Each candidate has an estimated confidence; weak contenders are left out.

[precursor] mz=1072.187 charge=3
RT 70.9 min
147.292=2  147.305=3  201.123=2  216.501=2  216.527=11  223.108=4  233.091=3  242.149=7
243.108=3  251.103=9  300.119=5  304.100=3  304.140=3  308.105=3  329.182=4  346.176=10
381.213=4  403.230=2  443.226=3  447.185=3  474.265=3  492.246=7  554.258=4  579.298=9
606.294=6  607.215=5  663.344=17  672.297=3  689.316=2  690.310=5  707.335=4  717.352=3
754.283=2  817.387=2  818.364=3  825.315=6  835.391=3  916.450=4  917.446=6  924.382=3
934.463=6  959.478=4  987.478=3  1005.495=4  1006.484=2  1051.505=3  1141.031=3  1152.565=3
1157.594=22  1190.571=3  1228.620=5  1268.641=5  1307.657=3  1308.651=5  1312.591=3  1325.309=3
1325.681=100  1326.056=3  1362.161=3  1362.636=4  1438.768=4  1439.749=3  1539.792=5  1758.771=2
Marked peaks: 403.230 = y3, 474.265 = y4, 717.352 = y6, 959.478 = y8, 1157.594 = y10, 579.298 = y10^2, 1228.620 = y11, 1325.681 = y12, 663.344 = y12^2, 1438.768 = y13, 1539.792 = y14, 1141.031 = y20^2, 1190.571 = y21^2, 1362.161 = y24^2, 251.103 = b2, 492.246 = b4, 606.294 = b5, 707.335 = b6, 835.391 = b7, 934.463 = b8, 1005.495 = b9, 1152.565 = b10, 1312.591 = b11, 443.226 = y7-17^2, 1307.657 = y12-18, 1308.651 = y12-17, 233.091 = b2-18, 346.176 = b3-18, 689.316 = b6-18, 690.310 = b6-17, 817.387 = b7-18, 818.364 = b7-17, 916.450 = b8-18, 917.446 = b8-17, 987.478 = b9-18, 1758.771 = b15-18, 1362.636 = b24-17^2, 223.108 = a2, 201.123 = int(SI), 242.149 = int(IQ), 243.108 = int(QN), 308.105 = int(FC[+57.0215]), 329.182 = int(SIQ)
Call: YSIQNTQVAFC[+57.0215]FSETIPAPTGK[+57.0215]NEAQQK
Confidence: favoured
Lower-ranked matches: none

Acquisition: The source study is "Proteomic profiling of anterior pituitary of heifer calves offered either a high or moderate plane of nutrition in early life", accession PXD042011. The sample originates from Bos taurus. Sample conditions: material: anterior pituitary; time: 21 weeks of age. Enzyme: trypsin. How were the spectra acquired? On Q Exactive HF, using HCD.